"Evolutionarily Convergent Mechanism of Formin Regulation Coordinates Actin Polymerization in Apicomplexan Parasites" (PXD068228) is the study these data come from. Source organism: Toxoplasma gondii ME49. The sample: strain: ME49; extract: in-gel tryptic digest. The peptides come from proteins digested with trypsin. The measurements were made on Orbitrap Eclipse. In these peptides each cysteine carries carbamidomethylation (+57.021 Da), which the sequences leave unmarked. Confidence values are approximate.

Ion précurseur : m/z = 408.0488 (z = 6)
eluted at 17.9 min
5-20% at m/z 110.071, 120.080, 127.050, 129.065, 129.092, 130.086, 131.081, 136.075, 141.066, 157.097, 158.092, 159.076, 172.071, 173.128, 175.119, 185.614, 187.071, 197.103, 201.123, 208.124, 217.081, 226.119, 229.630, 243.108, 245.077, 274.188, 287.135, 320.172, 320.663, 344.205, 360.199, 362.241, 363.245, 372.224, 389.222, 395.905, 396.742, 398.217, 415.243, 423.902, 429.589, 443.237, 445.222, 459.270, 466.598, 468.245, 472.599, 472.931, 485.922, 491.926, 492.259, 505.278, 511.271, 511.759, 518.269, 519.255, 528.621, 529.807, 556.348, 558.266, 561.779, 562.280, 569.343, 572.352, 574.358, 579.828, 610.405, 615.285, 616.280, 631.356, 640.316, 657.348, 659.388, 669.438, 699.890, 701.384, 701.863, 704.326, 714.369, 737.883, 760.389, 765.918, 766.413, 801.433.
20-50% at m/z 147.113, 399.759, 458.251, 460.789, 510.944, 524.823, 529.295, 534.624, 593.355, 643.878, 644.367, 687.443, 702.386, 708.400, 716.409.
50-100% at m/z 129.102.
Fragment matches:
129.102 → y1-H2O
534.624 → y14³⁺
643.878 → y11²⁺
593.355 → y10²⁺
510.944 → y13³⁺
708.400 → y12²⁺
460.789 → y8²⁺
524.823 → y9²⁺
147.113 → y1
615.285 → b7
558.266 → b6
766.413 → y13²⁺ isotope
765.918 → y13²⁺
110.071 → imm H
395.905 → y10³⁺
801.433 → y14²⁺
610.405 → y5
443.237 → b5
130.086 → y1-NH3
197.103 → b2-NH3
429.589 → y11³⁺
415.243 → a5
699.890 → y12-NH3²⁺
472.931 → y12³⁺ isotope
472.599 → y12³⁺
Proposed peptide: GRGTADGAGVADETHQGPRPPLRK - near certain, 99%
Mass error: +0.6 ppm
Share of listed intensity explained: 36%
Bond coverage: 12 of 23
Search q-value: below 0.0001
Neutral mass: 2442.249 Da
Looks chimeric with: TGQAPWR (2+, m/z 408.21): b2 159.076, y1 175.119, b3 287.135, y3 458.251, y5 657.348, y6 714.369